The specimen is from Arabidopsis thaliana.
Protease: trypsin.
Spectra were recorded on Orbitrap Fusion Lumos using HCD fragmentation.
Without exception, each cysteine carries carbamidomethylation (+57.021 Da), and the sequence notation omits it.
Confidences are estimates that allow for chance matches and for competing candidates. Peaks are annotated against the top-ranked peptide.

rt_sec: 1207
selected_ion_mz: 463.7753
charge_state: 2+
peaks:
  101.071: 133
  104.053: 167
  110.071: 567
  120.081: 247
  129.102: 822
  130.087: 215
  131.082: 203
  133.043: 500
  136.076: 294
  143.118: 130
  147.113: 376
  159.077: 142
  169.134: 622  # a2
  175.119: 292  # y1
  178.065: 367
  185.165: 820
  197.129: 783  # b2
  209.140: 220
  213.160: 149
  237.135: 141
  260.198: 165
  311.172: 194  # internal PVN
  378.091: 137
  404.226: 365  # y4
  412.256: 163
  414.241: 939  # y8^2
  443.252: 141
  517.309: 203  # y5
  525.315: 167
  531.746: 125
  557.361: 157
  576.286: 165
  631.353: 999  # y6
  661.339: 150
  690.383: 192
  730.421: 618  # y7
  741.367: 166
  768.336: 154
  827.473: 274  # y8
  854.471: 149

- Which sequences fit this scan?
  VPVNIAGTR
Certainty: very strong

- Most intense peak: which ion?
  You are looking at y6 at m/z 631.353, which corresponds to the last 6 residues (NIAGTR), charge 1+.

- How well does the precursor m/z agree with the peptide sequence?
  The error is +1.7 ppm relative to the theoretical m/z of 463.7745.